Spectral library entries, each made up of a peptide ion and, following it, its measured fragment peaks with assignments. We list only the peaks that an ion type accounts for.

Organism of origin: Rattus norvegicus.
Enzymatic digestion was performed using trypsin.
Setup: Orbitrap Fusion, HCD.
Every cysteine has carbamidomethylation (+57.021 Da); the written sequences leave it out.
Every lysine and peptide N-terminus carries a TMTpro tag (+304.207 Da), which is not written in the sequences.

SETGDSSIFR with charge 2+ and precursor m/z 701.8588
120.081 7 Imm-F
158.092 6 y1-NH3+
175.119 40 y1+
305.161 17 y2-NH3+
305.214 9 tag ion
322.187 8 y2+
392.246 7 b1+
521.288 11 b2+
522.303 4 y4+
591.324 5 y5-H2O+
609.335 100 y5+
622.336 5 b3+
692.854 6 prec-H2O++
781.382 5 y7+
794.385 18 b5+
881.416 4 b6+
882.430 15 y8+
940.451 3 a7+
950.437 10 b7-H2O+
968.448 13 b7+
1011.473 4 y9+
1081.531 4 b8+
Est. probability: 99%

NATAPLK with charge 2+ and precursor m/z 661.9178
305.214 40 tag ion
391.262 12 a1+
419.257 73 b1+
451.320 100 y1+
462.299 16 a2+
490.294 45 b2+
563.346 9 a3+
564.403 13 y2+
573.331 13 b3-H2O+
591.342 80 b3+
644.368 24 b4-H2O+
653.405 9 prec-NH3++
732.493 43 y4+
759.432 7 b5+
833.541 17 y5+
844.522 7 a6+
872.515 15 b6+
904.577 11 y6+
Est. probability: 95%